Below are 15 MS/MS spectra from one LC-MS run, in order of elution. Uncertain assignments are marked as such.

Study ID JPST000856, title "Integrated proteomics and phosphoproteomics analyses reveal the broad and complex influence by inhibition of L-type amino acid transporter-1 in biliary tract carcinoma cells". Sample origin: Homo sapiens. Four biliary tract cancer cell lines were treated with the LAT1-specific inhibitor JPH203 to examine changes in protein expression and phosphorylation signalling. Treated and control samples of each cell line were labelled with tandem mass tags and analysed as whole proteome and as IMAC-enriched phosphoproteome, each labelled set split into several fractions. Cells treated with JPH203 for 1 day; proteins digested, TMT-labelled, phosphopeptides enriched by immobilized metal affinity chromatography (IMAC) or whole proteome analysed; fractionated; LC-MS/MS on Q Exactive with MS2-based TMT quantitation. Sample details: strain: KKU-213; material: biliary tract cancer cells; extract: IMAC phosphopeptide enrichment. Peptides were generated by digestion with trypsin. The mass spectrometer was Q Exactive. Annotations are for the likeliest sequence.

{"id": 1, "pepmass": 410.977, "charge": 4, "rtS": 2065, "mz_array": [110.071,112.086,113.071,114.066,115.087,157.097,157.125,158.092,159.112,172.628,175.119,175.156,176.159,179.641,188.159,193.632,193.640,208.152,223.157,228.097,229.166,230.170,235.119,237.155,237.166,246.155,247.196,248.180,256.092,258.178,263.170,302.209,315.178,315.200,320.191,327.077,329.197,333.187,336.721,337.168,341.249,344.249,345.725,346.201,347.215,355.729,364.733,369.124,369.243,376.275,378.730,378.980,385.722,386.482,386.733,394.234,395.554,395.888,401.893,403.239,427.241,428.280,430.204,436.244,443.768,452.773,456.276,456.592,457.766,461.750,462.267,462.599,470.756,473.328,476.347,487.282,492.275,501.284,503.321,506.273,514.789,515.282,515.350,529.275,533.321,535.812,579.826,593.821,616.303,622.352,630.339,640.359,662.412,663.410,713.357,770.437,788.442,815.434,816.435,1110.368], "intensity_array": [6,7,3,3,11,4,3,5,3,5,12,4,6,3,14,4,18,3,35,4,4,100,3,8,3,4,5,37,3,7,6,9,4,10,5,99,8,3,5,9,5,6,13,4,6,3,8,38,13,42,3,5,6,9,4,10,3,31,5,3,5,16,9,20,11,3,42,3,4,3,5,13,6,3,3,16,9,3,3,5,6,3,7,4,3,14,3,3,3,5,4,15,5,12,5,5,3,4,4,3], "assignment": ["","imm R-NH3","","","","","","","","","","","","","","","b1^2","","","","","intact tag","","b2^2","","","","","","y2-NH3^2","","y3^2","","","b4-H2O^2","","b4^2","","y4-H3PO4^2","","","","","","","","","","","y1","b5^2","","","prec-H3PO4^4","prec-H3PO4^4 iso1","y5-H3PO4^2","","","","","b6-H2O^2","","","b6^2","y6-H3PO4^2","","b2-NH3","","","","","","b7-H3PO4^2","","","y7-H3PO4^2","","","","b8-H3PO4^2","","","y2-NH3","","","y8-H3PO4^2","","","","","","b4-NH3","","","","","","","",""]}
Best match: [TMT6plex]-RSPSVDS[Phospho]ARK[TMT6plex]
Conf.: 85%
Next best: [TMT6plex]-RSPS[Phospho]VDSARK[TMT6plex] (confidence 15%)
The fragments leave the site open.
Cleavages seen: 7 of 9
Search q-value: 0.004
Protein match: Splicing regulator ARVCF (ARVCF, O00192)

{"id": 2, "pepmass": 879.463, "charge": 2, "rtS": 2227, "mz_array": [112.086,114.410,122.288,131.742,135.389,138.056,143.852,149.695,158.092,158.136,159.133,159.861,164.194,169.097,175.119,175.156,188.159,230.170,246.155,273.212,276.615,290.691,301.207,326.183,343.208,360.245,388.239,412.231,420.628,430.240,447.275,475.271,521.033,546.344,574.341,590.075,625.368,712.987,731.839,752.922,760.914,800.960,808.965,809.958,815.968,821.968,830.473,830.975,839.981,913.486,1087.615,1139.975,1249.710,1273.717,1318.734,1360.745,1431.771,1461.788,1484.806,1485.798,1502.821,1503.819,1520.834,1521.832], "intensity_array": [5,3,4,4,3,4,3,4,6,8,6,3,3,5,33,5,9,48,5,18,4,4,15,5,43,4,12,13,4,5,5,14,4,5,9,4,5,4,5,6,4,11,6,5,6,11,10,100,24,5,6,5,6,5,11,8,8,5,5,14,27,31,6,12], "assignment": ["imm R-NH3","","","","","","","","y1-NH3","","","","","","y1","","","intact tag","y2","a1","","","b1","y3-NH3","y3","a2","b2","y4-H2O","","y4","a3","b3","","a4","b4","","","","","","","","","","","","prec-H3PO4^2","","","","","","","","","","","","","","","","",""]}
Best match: [TMT6plex]-ASSVS[Phospho]TK[TMT6plex]ESPAR
Conf.: 40%
Next best: [TMT6plex]-ASSVSTK[TMT6plex]ES[Phospho]PAR (confidence 35%); [TMT6plex]-ASSVST[Phospho]K[TMT6plex]ESPAR (confidence 25%)
The fragments leave the site open.
Protein match: Treacle protein (TCOF1, Q13428)

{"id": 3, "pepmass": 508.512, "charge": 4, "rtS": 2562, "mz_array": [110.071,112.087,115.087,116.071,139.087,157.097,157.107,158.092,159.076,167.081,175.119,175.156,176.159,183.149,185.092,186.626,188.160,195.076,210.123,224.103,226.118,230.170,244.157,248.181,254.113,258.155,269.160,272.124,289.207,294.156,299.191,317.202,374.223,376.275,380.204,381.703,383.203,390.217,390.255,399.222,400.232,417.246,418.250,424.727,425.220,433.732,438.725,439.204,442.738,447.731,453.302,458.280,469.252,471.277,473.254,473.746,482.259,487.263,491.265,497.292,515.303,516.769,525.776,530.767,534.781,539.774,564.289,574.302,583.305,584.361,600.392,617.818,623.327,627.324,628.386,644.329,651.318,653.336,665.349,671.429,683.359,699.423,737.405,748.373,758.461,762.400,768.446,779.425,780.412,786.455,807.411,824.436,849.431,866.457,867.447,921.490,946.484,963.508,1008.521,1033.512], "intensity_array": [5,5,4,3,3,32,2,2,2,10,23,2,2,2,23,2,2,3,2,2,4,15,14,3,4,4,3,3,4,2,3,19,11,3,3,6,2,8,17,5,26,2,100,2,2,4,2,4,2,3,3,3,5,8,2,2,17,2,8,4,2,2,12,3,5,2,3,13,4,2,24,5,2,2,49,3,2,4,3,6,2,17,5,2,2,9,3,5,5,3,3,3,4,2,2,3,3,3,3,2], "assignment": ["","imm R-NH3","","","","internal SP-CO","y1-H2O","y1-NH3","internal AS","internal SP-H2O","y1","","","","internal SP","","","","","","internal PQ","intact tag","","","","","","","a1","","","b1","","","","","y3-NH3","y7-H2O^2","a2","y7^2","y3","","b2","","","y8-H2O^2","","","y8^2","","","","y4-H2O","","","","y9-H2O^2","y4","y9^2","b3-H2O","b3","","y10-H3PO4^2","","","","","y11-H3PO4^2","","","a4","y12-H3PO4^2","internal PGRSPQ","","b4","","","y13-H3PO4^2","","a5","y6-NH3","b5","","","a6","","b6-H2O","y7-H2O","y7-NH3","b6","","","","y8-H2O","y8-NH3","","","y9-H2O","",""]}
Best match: [TMT6plex]-STPLASPS[Phospho]PSPGRSPQR
Conf.: 55%
Next best: [TMT6plex]-STPLASPSPS[Phospho]PGRSPQR (confidence 35%); [TMT6plex]-STPLASPSPSPGRS[Phospho]PQR (confidence 5%)
The fragments leave the site open.
Protein match: Protein ELYS (AHCTF1, Q8WYP5)

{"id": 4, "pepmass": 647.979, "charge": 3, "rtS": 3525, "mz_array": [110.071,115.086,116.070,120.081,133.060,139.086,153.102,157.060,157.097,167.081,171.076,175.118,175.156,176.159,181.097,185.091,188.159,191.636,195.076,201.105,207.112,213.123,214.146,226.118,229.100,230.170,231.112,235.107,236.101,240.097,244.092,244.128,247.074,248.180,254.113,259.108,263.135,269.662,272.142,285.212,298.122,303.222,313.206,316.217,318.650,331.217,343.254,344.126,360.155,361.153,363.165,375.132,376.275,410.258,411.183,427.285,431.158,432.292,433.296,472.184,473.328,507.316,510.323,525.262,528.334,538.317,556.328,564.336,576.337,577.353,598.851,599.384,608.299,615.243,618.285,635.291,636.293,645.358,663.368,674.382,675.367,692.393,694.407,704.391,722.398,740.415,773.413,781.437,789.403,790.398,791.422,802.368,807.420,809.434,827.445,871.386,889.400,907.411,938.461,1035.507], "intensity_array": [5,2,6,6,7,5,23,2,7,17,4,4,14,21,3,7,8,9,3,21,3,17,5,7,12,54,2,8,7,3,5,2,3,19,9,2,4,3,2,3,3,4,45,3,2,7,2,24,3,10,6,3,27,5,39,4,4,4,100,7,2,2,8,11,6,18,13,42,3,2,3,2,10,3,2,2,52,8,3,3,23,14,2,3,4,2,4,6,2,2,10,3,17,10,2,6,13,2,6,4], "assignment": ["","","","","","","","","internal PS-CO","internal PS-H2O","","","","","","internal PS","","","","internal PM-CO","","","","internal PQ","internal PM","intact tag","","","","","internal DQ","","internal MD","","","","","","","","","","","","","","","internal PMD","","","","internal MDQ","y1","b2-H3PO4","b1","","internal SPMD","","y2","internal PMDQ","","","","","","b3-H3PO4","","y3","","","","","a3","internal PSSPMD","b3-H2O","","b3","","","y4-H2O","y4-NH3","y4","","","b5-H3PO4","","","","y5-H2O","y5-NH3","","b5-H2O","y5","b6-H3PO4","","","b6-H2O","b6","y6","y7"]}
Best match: [TMT6plex]-T[Phospho]PQPSSPMDQMGK[TMT6plex]
Conf.: 99%
Cleavages seen: 9 of 12
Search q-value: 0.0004
Protein match: AT-rich interactive domain-containing protein 1A (ARID1A, O14497)

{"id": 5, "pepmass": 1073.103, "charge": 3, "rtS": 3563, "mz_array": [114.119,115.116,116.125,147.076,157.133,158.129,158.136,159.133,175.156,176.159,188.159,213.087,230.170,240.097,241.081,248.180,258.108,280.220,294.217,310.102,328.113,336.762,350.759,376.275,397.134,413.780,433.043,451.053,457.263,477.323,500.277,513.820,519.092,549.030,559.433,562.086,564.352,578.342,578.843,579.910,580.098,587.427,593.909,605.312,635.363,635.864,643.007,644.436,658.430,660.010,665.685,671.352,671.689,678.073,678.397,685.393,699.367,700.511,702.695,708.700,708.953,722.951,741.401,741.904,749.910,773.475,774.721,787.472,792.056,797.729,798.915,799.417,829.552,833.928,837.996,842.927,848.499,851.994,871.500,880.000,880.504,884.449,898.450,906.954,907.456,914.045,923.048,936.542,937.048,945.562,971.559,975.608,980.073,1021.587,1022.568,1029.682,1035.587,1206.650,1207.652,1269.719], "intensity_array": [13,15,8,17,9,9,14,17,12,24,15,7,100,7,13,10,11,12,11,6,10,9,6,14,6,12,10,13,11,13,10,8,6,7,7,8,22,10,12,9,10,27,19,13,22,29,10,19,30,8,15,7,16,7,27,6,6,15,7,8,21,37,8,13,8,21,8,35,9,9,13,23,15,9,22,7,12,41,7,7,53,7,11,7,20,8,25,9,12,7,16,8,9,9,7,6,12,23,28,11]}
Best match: no peptide assigned

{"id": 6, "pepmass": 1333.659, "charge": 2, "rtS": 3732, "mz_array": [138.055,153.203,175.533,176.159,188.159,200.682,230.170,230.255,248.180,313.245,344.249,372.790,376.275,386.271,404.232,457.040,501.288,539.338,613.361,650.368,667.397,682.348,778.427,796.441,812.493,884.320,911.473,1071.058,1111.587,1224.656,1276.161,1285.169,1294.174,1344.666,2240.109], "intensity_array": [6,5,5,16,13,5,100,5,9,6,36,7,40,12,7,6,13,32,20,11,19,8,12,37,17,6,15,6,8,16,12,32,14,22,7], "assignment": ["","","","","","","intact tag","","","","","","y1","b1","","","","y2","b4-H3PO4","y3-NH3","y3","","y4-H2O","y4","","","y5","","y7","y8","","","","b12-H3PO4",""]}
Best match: [TMT6plex]-RTGS[Phospho]NISGASSDISLDEQYK[TMT6plex]
Conf.: 35%
Next best: [TMT6plex]-RTGSNIS[Phospho]GASSDISLDEQYK[TMT6plex] (confidence 15%); [TMT6plex]-RT[Phospho]GSNISGASSDISLDEQYK[TMT6plex] (confidence 15%); [TMT6plex]-RTGSNISGAS[Phospho]SDISLDEQYK[TMT6plex] (confidence 10%)
The fragments leave the site open.

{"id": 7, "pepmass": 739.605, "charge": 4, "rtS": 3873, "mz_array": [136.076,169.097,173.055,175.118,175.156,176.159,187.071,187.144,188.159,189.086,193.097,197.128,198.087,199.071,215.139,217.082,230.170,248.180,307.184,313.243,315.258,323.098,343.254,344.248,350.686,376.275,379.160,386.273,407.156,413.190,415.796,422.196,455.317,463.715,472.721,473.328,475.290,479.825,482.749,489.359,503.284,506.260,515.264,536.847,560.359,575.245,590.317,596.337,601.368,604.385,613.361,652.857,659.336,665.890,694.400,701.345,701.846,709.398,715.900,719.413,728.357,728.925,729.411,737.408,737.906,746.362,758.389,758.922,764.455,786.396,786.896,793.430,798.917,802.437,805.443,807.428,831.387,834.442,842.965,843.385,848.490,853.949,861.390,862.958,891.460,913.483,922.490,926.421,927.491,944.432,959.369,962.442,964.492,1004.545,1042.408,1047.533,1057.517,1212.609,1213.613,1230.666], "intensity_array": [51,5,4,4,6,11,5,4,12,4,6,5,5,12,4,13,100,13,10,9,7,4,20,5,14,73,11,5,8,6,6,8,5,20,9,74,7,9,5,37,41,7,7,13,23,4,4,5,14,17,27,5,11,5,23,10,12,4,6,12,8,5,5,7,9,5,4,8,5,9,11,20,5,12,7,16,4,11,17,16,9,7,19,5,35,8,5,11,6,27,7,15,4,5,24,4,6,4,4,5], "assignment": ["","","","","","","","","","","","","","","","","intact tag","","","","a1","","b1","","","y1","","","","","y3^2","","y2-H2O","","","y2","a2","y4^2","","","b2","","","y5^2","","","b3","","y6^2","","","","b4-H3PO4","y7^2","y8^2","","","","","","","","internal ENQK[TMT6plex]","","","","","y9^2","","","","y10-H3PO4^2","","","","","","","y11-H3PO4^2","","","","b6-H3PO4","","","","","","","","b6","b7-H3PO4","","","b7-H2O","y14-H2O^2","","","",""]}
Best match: [TMT6plex]-LC[Carbamidomethyl]SS[Phospho]SDTLVS[Phospho]EGEENQK[TMT6plex]PK[TMT6plex]
Conf.: 70%
Next best: [TMT6plex]-LC[Carbamidomethyl]SSS[Phospho]DTLVS[Phospho]EGEENQK[TMT6plex]PK[TMT6plex] (confidence 20%)
The fragments leave the site open.
Protein match: Protein FAM83B (FAM83B, Q5T0W9)

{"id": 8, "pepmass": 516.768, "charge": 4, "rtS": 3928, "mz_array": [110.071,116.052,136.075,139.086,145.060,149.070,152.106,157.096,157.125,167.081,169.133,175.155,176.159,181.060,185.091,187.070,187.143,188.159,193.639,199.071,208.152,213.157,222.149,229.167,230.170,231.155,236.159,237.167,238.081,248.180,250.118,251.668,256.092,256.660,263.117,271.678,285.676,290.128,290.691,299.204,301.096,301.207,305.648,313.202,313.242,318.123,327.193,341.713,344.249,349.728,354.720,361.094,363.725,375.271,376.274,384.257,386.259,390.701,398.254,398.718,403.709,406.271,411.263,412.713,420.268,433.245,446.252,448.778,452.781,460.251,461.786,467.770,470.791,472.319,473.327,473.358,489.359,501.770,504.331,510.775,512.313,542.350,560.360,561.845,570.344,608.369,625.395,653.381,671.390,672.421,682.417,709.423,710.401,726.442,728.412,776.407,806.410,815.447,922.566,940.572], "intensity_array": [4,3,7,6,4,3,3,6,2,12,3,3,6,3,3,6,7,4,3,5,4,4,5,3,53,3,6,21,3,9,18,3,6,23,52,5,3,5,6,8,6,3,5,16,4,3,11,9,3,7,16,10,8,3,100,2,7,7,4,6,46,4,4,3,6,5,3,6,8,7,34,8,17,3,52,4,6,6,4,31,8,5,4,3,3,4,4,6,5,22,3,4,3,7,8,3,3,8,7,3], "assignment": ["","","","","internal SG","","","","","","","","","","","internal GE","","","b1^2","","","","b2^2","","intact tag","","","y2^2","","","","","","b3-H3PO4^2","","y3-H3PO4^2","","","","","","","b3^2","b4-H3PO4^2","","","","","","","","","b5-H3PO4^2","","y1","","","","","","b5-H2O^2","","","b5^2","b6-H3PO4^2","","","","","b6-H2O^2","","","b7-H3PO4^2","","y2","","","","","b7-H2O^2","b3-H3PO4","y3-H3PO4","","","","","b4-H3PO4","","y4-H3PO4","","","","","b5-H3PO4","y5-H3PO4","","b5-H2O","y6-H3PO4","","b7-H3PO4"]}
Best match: [TMT6plex]-RGS[Phospho]LTLTISGES[Phospho]PK[TMT6plex]
Conf.: 90%
Next best: [TMT6plex]-RGS[Phospho]LTLTIS[Phospho]GESPK[TMT6plex] (confidence 5%)
The fragments leave the site open.
Cleavages seen: 6 of 13
Protein match: Protein FAM83H (FAM83H, Q6ZRV2)

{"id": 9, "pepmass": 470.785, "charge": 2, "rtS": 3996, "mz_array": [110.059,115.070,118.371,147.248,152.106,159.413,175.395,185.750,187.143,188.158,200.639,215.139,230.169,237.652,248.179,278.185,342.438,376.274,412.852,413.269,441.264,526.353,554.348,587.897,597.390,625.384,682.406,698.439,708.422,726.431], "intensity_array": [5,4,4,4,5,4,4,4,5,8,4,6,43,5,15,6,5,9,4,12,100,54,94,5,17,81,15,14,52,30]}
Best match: no peptide assigned

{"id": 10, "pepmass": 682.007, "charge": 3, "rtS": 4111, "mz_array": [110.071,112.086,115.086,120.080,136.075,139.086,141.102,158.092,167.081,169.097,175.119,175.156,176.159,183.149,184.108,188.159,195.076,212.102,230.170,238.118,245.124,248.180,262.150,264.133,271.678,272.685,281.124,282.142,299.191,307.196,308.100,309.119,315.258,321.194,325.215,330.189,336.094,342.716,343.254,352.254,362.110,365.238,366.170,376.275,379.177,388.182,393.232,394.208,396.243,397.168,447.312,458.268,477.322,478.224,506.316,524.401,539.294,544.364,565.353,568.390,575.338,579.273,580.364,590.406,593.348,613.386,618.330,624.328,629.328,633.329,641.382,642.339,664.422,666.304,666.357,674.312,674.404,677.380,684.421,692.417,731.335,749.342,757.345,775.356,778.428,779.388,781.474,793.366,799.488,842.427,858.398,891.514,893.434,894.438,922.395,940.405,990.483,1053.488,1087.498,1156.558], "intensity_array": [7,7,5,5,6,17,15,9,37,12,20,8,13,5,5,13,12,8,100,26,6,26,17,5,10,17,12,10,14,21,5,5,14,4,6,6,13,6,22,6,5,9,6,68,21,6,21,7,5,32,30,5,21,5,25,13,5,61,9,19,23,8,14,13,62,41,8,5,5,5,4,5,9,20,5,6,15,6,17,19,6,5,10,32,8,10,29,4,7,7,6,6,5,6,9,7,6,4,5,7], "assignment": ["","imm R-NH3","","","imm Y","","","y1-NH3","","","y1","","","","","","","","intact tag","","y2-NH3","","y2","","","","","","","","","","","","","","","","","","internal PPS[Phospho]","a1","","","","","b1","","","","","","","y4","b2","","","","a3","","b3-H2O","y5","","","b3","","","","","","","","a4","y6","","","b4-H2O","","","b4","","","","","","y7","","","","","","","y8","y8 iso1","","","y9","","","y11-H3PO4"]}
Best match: [TMT6plex]-YLSVPPS[Phospho]PNISTSESR isolated at M+1
Conf.: 90%
Cleavages seen: 12 of 15

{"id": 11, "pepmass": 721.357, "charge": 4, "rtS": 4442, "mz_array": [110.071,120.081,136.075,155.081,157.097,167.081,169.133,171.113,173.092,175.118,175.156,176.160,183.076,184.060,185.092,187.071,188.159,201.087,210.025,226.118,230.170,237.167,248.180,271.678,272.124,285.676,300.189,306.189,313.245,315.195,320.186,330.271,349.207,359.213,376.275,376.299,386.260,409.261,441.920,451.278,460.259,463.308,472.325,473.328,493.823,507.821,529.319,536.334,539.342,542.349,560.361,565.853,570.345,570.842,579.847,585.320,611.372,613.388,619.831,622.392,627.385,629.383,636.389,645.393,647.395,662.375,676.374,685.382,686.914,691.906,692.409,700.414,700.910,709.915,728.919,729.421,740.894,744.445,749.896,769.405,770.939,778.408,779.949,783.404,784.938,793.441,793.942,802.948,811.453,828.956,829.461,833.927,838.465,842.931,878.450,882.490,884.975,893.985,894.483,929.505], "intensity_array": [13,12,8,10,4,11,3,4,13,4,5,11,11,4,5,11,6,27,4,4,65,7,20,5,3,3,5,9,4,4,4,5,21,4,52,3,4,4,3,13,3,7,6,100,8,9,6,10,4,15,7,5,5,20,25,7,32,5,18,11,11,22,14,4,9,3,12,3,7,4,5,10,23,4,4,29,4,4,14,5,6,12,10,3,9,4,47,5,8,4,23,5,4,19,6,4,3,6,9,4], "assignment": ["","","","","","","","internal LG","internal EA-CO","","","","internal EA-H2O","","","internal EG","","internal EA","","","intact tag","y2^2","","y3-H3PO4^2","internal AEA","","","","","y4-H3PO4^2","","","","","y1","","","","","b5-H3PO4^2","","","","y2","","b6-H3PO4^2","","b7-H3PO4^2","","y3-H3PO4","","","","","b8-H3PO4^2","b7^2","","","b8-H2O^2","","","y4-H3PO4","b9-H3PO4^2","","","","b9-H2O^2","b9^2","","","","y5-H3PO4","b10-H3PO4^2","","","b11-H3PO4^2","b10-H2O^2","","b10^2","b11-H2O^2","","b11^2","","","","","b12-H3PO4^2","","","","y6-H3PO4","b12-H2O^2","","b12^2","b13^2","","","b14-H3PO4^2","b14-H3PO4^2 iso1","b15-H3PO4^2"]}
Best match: [TMT6plex]-SSK[TMT6plex]AS[Phospho]LGSLEGEAEAEASS[Phospho]PK[TMT6plex]
Conf.: 40%
Next best: [TMT6plex]-S[Phospho]SK[TMT6plex]ASLGSLEGEAEAEASS[Phospho]PK[TMT6plex] (confidence 25%); [TMT6plex]-SS[Phospho]K[TMT6plex]ASLGSLEGEAEAEASS[Phospho]PK[TMT6plex] (confidence 20%)
The fragments leave the site open.
Protein match: Neuroblast differentiation-associated protein AHNAK (AHNAK, Q09666)

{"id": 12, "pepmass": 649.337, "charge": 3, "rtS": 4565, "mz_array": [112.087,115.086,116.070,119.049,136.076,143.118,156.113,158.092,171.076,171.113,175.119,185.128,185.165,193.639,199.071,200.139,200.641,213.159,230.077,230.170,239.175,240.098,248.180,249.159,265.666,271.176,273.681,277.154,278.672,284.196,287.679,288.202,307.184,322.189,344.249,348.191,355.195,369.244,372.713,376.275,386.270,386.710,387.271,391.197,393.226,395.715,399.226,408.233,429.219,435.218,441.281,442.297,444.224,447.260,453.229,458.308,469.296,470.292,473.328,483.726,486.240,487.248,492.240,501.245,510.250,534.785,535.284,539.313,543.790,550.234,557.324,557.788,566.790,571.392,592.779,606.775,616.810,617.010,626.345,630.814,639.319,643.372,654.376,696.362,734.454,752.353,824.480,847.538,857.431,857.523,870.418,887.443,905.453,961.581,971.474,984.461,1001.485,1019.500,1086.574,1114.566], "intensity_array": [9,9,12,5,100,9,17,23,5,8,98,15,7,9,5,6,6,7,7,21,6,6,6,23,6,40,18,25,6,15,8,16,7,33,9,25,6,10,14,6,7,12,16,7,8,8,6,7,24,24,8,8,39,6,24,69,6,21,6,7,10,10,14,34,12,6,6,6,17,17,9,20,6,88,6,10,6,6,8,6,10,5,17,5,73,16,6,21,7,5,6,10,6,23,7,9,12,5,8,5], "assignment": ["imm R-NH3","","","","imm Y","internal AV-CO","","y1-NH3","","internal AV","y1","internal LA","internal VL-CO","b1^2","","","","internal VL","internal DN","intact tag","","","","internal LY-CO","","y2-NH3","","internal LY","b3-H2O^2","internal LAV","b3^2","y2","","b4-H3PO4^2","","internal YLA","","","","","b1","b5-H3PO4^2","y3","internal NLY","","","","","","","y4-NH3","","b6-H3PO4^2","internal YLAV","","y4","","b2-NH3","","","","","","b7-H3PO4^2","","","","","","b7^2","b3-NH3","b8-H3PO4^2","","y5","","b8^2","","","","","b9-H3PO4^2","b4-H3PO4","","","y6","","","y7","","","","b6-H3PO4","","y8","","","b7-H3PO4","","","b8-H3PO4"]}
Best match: [TMT6plex]-RTSS[Phospho]EDNLYLAVLR
Conf.: 80%
Next best: [TMT6plex]-RTS[Phospho]SEDNLYLAVLR (confidence 15%)
The fragments leave the site open.
Protein match: Isoform 4 of Plectin (PLEC, Q15149-4)

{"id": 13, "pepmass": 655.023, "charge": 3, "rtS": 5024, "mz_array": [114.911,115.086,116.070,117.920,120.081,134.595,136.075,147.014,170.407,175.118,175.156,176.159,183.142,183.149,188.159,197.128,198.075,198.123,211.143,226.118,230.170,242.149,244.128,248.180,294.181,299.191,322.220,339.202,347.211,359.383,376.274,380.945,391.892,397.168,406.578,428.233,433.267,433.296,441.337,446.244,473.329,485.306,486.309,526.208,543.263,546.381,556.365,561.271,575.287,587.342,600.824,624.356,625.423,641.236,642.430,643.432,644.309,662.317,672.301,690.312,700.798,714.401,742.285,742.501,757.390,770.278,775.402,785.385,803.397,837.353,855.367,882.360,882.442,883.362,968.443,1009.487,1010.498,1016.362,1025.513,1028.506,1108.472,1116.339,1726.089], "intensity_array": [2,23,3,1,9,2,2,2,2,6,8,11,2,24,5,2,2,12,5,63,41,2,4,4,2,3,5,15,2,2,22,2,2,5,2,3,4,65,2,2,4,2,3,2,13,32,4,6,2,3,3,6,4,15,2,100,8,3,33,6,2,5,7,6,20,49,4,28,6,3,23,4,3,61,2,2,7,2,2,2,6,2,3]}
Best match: not identified

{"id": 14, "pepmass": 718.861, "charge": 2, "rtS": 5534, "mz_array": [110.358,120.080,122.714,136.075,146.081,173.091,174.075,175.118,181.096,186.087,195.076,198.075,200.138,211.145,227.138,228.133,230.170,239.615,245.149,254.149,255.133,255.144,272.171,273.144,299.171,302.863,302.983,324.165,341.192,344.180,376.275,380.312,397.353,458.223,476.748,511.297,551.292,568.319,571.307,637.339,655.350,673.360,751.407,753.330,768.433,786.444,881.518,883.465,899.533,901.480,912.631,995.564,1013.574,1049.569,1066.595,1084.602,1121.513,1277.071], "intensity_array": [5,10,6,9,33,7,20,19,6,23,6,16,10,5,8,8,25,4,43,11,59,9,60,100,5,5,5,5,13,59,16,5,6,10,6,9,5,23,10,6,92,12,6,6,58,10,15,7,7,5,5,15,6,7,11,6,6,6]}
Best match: none found

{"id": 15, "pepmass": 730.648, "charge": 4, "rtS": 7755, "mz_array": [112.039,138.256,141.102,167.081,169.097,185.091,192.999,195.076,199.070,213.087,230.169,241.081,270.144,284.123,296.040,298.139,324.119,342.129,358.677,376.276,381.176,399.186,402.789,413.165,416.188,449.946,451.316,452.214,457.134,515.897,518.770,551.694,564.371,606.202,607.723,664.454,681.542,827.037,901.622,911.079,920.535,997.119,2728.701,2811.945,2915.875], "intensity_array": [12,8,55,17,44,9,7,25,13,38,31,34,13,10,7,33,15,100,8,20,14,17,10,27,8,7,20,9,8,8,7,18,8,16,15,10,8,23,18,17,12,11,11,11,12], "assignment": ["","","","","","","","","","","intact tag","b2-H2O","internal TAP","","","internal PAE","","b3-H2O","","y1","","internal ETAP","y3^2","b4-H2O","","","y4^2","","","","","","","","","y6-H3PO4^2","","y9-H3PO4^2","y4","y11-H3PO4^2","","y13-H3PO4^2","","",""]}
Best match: [Acetyl]-SETAPAETATPAPVEK[TMT6plex]S[Phospho]PAK[TMT6plex]K[TMT6plex]
Conf.: 90%
Cleavages seen: 3 of 20
Protein match: Histone H1.5 (H1-5, P16401)